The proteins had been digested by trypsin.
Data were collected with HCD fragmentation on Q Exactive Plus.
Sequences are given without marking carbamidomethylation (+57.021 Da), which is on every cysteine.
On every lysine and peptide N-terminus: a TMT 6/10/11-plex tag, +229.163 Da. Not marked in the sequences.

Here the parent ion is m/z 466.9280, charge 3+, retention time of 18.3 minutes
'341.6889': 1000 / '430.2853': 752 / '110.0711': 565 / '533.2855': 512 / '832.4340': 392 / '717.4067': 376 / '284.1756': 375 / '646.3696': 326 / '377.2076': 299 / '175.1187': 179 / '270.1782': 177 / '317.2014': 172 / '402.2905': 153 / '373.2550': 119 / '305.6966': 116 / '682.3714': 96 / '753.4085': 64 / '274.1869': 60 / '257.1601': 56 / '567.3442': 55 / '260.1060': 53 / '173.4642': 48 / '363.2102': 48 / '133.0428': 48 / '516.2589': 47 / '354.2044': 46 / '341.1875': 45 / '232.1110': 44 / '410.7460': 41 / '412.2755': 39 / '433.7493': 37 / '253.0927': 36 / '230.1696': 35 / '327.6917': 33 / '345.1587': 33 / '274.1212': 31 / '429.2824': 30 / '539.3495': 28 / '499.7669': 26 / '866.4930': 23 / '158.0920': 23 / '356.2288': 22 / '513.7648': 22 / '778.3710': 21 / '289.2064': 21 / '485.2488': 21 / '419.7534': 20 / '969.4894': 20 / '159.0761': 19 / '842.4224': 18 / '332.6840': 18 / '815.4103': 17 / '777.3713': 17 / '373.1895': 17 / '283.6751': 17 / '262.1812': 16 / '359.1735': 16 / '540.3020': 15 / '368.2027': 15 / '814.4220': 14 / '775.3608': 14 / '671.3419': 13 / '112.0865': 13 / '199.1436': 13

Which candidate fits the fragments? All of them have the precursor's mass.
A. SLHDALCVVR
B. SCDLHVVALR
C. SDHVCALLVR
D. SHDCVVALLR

Best fit: A

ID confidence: firm
Assignments: [(341.6889, "b4++"), (430.2853, "b2"), (110.0711, "immonium H"), (533.2855, "y4"), (832.4340, "y7"), (717.4067, "y6"), (284.1756, "b3++"), (646.3696, "y5"), (377.2076, "b5++"), (175.1187, "y1"), (317.2014, "b1"), (402.2905, "a2"), (373.2550, "y3"), (682.3714, "b4"), (753.4085, "b5"), (274.1869, "y2"), (257.1601, "y2-NH3"), (567.3442, "b3"), (260.1060, "int(CV)"), (133.0428, "immonium C(cam)"), (516.2589, "y4-NH3"), (232.1110, "int(CV-CO)"), (412.2755, "b2-H2O"), (433.7493, "b6++"), (253.0927, "int(HD)"), (230.1696, "cleaved tag"), (345.1587, "int(ALC)"), (274.1212, "int(LC)"), (539.3495, "a3"), (866.4930, "b6"), (158.0920, "y1-NH3"), (356.2288, "y3-NH3"), (513.7648, "b7++"), (289.2064, "a1"), (485.2488, "y8++"), (969.4894, "y8"), (332.6840, "b4-H2O++"), (815.4103, "y7-NH3"), (373.1895, "int(LCV)"), (359.1735, "int(CVV)"), (368.2027, "b5-H2O++"), (814.4220, "y7-H2O"), (112.0865, "immonium R-NH3"), (199.1436, "int(VV)")]